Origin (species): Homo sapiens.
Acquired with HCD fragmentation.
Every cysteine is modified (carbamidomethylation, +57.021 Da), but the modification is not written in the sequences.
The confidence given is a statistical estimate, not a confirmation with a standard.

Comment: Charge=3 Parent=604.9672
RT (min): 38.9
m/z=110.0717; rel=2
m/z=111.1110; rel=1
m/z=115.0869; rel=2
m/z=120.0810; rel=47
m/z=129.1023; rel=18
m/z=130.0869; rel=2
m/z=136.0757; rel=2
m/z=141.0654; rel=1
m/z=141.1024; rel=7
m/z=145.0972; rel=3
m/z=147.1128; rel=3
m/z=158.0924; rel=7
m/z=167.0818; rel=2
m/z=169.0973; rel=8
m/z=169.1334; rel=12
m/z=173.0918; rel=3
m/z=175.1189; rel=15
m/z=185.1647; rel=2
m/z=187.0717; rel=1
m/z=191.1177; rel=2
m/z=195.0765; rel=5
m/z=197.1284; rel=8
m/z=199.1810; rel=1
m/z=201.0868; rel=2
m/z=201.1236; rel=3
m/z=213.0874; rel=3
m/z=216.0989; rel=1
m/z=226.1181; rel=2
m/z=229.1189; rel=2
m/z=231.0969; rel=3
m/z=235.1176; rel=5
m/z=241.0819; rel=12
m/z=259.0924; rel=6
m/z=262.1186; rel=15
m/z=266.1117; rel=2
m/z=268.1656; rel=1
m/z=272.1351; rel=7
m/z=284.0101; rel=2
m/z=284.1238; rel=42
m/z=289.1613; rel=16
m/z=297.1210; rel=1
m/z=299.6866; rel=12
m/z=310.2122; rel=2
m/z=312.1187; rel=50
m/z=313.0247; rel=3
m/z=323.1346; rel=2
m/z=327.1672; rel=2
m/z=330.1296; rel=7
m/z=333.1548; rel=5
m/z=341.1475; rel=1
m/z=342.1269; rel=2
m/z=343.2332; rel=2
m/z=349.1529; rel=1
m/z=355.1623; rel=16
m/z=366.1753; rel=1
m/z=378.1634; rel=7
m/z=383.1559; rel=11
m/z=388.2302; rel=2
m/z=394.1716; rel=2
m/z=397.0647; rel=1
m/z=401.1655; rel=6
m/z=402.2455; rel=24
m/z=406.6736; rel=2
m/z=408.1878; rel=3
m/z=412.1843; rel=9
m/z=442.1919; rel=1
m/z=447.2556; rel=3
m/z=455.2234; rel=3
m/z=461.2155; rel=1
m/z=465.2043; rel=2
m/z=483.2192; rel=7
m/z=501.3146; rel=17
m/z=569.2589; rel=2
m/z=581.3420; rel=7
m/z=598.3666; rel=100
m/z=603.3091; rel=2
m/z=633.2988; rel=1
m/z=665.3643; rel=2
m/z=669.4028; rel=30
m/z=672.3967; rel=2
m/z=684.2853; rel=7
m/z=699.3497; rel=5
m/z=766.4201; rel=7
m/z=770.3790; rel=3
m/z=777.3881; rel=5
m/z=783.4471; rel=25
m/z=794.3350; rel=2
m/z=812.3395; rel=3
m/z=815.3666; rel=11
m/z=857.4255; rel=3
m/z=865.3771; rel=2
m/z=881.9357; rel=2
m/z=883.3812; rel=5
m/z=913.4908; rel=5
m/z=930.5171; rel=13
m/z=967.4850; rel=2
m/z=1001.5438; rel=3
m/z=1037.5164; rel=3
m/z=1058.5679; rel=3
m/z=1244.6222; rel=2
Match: EEAAPADAGAFNAPVINR
Estimated probability: 99%
Not ruled out: none
Calculated monoisotopic mass: 1811.8802 Da; Bond coverage: 15 of 17; Protein: cAMP-dependent protein kinase type II-beta regulatory subunit (PRKAR2B, P31323); Protein positions: 91-108; Measured neutral mass: 1811.880 Da
Matched peaks:
120.0810  Imm-F
141.1024  int. AP-CO
158.0924  y1-NH3
169.0973  int. AP
169.1334  int. PV-CO
173.0918  int. EA-CO
175.1189  y1
187.0717  int. AD
197.1284  int. PV
201.0868  int. EA
231.0969  a2
241.0819  b2-H2O
259.0924  b2
262.1186  int. FN
268.1656  int. APV
272.1351  y2-NH3
284.1238  int. PAD
289.1613  y2
299.6866  y5(2+)
310.2122  int. PVI
312.1187  b3-H2O
330.1296  b3
333.1548  int. AFN
355.1623  int. APAD
383.1559  b4-H2O
401.1655  b4
402.2455  y3
412.1843  int. PADAG
483.2192  int. PADAGA
501.3146  y4
569.2589  b6
581.3420  y5-NH3
598.3666  y5
669.4028  y6
684.2853  b7
766.4201  y7-NH3
783.4471  y7
794.3350  b9-H2O
812.3395  b9
883.3812  b10
913.4908  y8-NH3
930.5171  y8
1001.5438  y9
1058.5679  y10